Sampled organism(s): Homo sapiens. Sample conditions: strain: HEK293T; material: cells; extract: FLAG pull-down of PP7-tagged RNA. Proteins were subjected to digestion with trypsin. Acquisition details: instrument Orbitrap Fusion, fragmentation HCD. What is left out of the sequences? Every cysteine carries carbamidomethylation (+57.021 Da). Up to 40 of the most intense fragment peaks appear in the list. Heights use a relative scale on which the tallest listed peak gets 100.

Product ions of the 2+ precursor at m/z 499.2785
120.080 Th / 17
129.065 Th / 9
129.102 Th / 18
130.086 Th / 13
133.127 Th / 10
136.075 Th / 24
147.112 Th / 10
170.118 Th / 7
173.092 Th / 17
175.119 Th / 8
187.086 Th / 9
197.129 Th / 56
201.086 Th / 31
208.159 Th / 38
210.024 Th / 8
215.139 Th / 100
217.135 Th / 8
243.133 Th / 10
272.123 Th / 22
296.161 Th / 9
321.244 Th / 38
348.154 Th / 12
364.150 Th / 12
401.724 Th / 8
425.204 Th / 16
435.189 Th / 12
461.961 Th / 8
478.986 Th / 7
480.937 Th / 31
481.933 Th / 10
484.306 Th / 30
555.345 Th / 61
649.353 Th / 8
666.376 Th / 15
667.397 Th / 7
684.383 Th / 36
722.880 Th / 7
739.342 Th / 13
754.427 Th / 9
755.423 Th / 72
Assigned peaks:
- y1-H2O, 133.127
- imm(Y), 136.075
- int(AE-CO), 173.092
- int(AE), 201.086
- y2, 208.159
- a2, 215.139
- b2, 243.133
- int(AEA), 272.123
- b3-H2O, 296.161
- y3, 321.244
- int(EAY), 364.150
- b4-H2O, 425.204
- int(AEAY), 435.189
- y4, 484.306
- y5, 555.345
- y6-H2O, 666.376
- y6, 684.383
- y7, 755.423
First choice: EIAEAYLGK(+4.03) (prob. 0.99)
Monoisotopic mass: 996.5430 Da
Intensity explained: 66%
Bond coverage: 6 of 8
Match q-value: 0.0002
Source protein: Heat shock cognate 71 kDa protein (HSPA8, P11142)
Position in protein: 129-137
Neutral mass: 996.542 Da